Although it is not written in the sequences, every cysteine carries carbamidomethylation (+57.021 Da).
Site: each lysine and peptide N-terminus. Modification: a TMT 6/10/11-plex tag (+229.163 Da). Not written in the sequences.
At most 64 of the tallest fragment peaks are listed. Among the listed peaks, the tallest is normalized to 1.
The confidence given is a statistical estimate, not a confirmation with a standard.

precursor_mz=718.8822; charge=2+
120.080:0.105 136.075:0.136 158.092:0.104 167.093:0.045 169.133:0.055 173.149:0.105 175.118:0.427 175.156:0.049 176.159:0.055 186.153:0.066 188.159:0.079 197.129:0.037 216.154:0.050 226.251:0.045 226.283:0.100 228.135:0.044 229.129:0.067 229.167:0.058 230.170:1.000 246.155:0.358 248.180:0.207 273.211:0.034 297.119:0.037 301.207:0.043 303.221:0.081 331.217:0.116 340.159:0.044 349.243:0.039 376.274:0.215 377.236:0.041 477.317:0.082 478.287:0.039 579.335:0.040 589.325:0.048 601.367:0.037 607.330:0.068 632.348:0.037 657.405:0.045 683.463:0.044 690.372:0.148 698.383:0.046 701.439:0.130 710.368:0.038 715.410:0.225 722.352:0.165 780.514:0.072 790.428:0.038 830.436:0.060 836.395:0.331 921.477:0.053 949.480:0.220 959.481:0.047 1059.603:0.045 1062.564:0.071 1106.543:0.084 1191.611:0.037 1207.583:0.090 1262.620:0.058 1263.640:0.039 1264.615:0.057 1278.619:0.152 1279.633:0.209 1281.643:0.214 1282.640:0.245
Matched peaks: 230.170: tag ion | 175.118: y1+ | 246.155: y2+ | 836.395: b5+ | 715.410: y6+ | 949.480: b6+ | 722.352: b4+ | 331.217: b1+ | 120.080: imm F | 158.092: y1-NH3+ | 1106.543: y9+ | 303.221: a1+ | 1062.564: b7+ | 607.330: b3+ | 229.129: y2-NH3+ | 830.436: y7+ | 589.325: b3-H2O+ | 959.481: y8+ | 698.383: y6-NH3+ | 579.335: a3+ | 478.287: b2+ | 710.368: prec-NH3++ | 1191.611: b8+ | 601.367: y5+
Shortlist:
* TFEDNLIEAR - 0.99
PTMs: only the fixed ones | Chemical formula: C60[13C]4H102N15[15N]O21 | Precursor mass error: -0.8 ppm | Explained intensity: 53% | Bonds covered: 9 of 9 | Protein: Centlein (CNTLN, Q9NXG0) | Protein positions: 284-293 | Precursor neutral mass: 1435.750 Da

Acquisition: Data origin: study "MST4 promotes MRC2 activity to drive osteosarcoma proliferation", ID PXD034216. The sample was taken from Homo sapiens. The peptides result from digestion with trypsin. Instrument used: Orbitrap Fusion. Fragmentation used: HCD.